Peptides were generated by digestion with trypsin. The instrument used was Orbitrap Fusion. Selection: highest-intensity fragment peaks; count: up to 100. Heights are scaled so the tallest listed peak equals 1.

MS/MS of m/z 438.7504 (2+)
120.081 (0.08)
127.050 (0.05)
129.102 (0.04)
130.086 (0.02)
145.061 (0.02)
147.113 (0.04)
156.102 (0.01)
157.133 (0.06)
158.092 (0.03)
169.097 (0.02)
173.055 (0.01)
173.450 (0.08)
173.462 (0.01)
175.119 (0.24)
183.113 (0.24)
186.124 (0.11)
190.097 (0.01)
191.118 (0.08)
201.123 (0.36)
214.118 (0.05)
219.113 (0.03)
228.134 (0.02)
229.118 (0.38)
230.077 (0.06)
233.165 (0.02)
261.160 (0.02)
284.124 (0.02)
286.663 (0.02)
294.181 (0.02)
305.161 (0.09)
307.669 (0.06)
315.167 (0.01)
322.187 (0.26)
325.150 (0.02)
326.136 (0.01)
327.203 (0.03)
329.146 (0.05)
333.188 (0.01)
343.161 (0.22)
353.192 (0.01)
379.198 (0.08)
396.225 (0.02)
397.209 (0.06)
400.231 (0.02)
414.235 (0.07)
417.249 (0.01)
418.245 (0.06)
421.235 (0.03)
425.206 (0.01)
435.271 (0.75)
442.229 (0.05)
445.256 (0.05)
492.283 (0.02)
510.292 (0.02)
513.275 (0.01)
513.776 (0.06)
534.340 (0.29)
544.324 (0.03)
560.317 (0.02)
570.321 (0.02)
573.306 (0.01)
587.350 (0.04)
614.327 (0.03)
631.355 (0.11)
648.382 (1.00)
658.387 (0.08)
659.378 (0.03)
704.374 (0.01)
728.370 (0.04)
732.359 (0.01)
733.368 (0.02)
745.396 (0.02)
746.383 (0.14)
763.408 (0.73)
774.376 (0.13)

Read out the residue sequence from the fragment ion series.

Taking the precursor at m/z 438.7504 with its charge of 2+, we get a neutral mass of 875.486 Da.

From a start of water plus a proton (19.018), the y ions read from the C-terminal end:
y1 175.119: +156.101 = R
y2 322.187: +147.068 = F
y3 435.271: +113.084 = L/I
y4 534.340: +99.069 = V
y5 648.382: +114.042 = N
y6 763.408: +115.026 = D
Gap between the last y ion and the whole peptide (MH+): 113.09 = L/I

From the N-terminus, the b series, with one proton (1.007) as its origin:
b2 229.118: +228.111 = a gap that could be D + L/I, or E + V, or M + P
b3 343.161: +114.043 = N
b4 442.229: +99.068 = V
Difference between MH+ less water and the last b ion: 416.25 = an unresolved gap

So the match is LDNVLFR, and its mass works out to 875.487 Da. The masses do not tell L from I, so that choice is not read from the ladders.

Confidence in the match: 0.99
Peak annotations: F immonium at 120.081, y1-NH3 at 158.092, y1 at 175.119, internal-NV-CO at 186.124, a2 at 201.123, internal-NV at 214.118, b2 at 229.118, internal-DN at 230.077, internal-LF-CO at 233.165, internal-LF at 261.160, y2-NH3 at 305.161, a3 at 315.167, y2 at 322.187, b3-H2O at 325.150, b3-NH3 at 326.136, internal-NVL at 327.203, internal-DNV at 329.146, b3 at 343.161, a4 at 414.235, y3-NH3 at 418.245, b4-NH3 at 425.206, y3 at 435.271, b4 at 442.229, y4 at 534.340, y5-NH3 at 631.355, y5 at 648.382, y6-H2O at 745.396, y6-NH3 at 746.383, y6 at 763.408